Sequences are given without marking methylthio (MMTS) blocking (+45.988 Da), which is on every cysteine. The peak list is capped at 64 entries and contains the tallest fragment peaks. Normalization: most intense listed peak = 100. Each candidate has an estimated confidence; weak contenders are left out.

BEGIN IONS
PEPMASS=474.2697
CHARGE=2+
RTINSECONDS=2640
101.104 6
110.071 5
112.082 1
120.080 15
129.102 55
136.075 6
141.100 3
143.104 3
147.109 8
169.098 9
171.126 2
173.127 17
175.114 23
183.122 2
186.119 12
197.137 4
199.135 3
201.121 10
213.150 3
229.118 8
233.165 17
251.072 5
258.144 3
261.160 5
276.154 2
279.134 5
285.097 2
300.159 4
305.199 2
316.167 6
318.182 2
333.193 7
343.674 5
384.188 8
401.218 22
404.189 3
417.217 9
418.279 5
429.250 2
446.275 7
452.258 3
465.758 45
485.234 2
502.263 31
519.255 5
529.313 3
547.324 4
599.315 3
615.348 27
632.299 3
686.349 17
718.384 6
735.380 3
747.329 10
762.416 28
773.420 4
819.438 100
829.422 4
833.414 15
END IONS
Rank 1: KGFLTPER (prob. 0.99)
Modified residues: none; Formula: C43H70N12O12; Matched intensity: 56%; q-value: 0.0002; Precursor neutral mass: 946.525 Da; Order taken from the database: P6-E7
Ions assigned:
* 819.438 = y_7
* 465.758 = precursor-NH3^2+
* 502.263 = y_4
* 762.416 = y_6
* 615.348 = y_5
* 401.218 = y_3
* 233.165 = FL-CO internal
* 120.080 = immonium F
* 169.098 = b_2-NH3
* 384.188 = y_3-NH3
* 333.193 = b_3
* 446.275 = b_4
* 316.167 = b_3-NH3
* 418.279 = a_4
* 261.160 = FL internal
* 547.324 = b_5
* 773.420 = b_7
* 529.313 = b_5-H2O
* 485.234 = y_4-NH3
* 305.199 = a_3
* 429.250 = b_4-NH3
* 318.182 = GFL internal

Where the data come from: The sample comes from Heligmosomoides polygyrus bakeri. Recorded for this sample: material: excretory-secretory products; time: L4 stage (6 days post infection). Proteolysis was carried out with trypsin. What were the spectra measured on? LTQ Orbitrap Elite.